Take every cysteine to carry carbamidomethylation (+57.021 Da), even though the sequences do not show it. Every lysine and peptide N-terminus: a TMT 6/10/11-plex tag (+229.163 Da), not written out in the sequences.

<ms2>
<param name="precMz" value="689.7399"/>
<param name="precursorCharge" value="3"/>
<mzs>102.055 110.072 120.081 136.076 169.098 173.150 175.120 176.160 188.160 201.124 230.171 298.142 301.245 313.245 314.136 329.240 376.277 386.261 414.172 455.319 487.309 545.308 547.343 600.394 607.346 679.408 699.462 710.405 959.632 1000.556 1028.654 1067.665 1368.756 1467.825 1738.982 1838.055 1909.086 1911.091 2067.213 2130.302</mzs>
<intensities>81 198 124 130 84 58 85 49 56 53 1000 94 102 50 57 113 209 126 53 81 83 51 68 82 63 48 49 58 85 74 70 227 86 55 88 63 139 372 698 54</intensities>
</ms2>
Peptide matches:
1. VGTLVGEDKYGNK - 0.99
Modifications: only the fixed ones
Precursor mass error: -0.1 ppm
Explained intensity: 64%
Cleavages seen: 9 of 12
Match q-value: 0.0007
Organism: Homo sapiens
Observed mass: 2066.198 Da
Order not fixed by the main ion series: G6-D8, G11-N12
Identified fragments: 102.06: E immonium, 136.08: Y immonium, 230.17: whole tag, 301.25: a1, 329.24: b1, 376.28: y1, 386.26: b2, 487.31: b3, 547.34: y3, 600.39: b4, 679.41: b9^2, 699.46: b5, 710.41: y4, 1000.56: b8, 1067.67: y5, 1368.76: y8, 1467.83: y9, 1738.98: y12, 2067.21: precursor

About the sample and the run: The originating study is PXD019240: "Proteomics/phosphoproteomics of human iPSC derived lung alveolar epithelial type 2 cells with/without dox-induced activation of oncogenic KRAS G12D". In terms of species, the sample is from Homo sapiens. Recorded for this sample: strain: iPSC line with NKX2-1 GFP and SFTPC tdTomato reporters; material: iPSC-derived alveolar epithelial type 2 cells; genotype: doxycycline-inducible KRAS G12D in AAVS1; extract: whole proteome; tmt mix: doxycycline vs vehicle. Proteolysis: trypsin. Instrument used: Q Exactive HF-X. Where isotope peaks gave a fragment's charge, it was converted to its singly charged m/z.